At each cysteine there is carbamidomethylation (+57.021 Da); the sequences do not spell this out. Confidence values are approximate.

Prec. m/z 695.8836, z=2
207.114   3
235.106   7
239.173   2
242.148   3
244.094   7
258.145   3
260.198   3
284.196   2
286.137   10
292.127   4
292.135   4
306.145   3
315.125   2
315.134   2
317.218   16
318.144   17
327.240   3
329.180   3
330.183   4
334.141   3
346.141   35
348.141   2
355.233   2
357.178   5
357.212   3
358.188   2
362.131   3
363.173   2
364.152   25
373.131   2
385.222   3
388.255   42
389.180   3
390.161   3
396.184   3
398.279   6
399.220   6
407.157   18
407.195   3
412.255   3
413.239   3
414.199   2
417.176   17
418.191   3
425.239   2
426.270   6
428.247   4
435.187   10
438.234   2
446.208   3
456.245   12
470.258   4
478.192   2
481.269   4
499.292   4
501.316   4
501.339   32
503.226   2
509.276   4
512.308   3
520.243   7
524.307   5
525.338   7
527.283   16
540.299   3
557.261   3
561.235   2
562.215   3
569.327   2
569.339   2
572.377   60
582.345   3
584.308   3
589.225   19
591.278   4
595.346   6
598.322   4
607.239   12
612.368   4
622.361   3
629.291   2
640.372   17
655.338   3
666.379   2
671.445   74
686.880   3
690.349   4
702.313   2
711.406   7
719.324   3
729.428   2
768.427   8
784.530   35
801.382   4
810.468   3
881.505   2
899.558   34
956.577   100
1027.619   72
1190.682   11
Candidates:
* EAYAGDIVALAGLK | 99%
Modifications: none
Calculated monoisotopic mass: 1389.7504 Da
Intensity explained: 70%
Bond coverage: 11 of 13
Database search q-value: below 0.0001
Source protein: Elongation factor G (fusA, B8H414)
Position in protein: 368-381
Species: Caulobacter vibrioides
Precursor neutral mass: 1389.753 Da
Order taken from the database: E1-A2, L13-K14
Interpreted peaks: y2 = 260.20 | y3 = 317.22 | y4 = 388.26 | y5 = 501.34 | y6 = 572.38 | y7 = 671.45 | y8 = 784.53 | y9 = 899.56 | y10 = 956.58 | y11 = 1027.62 | y12 = 1190.68 | b3 = 364.15 | b4 = 435.19 | b6 = 607.24 | y13-H2O²⁺ = 622.36 | b3-H2O = 346.14 | b4-H2O = 417.18 | b6-H2O = 589.23 | b7-H2O = 702.31 | b8-H2O = 801.38 | a4 = 407.20 | precursor-H2O²⁺ = 686.88 | internal AY-CO = 207.11 | internal AY = 235.11 | internal LAG = 242.15 | internal AGD = 244.09 | internal IVA = 284.20 | internal YAG = 292.13 | internal AYA = 306.15 | internal VALA = 355.23 | internal AGDI = 357.18 | internal YAGD = 407.16

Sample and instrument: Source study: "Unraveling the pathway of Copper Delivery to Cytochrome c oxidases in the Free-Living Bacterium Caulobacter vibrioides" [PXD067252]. Sample: Caulobacter vibrioides NA1000. Conditions of this sample: strain: NA1000; material: whole cells. Proteolysis: trypsin. Tandem mass spectra were obtained on timsTOF Pro.